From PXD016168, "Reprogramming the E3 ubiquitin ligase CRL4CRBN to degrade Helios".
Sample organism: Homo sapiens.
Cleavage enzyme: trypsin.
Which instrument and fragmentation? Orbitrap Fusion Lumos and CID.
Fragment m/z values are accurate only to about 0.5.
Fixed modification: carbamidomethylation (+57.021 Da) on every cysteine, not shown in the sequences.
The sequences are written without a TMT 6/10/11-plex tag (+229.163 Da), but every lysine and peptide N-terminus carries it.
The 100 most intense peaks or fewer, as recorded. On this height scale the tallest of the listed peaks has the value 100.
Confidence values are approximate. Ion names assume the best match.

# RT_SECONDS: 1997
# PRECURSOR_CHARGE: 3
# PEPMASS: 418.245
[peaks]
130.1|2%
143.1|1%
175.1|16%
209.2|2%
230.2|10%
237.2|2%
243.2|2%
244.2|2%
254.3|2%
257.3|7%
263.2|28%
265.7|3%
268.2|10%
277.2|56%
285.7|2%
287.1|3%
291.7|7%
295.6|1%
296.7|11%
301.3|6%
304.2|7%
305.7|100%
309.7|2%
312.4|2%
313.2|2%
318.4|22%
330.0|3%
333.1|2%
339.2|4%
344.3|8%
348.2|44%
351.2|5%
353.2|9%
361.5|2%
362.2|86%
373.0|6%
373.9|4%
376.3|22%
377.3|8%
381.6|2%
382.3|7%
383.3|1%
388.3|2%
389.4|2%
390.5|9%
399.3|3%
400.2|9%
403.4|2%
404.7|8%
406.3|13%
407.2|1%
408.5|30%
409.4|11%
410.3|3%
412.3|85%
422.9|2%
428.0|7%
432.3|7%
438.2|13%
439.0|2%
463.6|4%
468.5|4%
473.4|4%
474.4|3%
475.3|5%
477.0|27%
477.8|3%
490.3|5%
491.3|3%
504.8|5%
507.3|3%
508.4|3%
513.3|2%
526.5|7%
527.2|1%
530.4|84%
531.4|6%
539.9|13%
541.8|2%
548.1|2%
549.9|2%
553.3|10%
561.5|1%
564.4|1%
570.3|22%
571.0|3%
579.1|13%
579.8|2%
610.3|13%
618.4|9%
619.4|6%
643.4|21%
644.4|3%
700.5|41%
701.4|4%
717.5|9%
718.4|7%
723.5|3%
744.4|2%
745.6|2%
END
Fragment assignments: 175.1 [y1 +R], 304.2 [y2 +E], 530.4 [y4 +LL], 265.7 [y4^2], 643.4 [y5 +L], 700.5 [y6 +G], 477.0 [y8^2 +DH], 318.4 [y8^3], 301.3 [b1 +A], 553.3 [b3 +DH], 277.2 [b3^2], 610.3 [b4 +G], 305.7 [b4^2], 723.5 [b5 +L], 362.2 [b5^2], 475.3 [b7^2 +LL], 539.9 [b8^2 +E], 287.1 [y2-NH3], 400.2 [y3-NH3], 296.7 [b4-H2O^2], 353.2 [b5-H2O^2], 412.3 [p-H2O^3], 531.4 [y4 isotope], 644.4 [y5 isotope], 701.4 [y6 isotope]
Ranking:
* ADHGLLLER: confident
Molecular formula: C52[13C]4H94N15[15N]O16
Cleavages seen: 6 of 8
From protein: Insulin gene enhancer protein ISL-2 (ISL2, Q96A47)
Location: 141-149
Order not shown by the fragments: D2-H3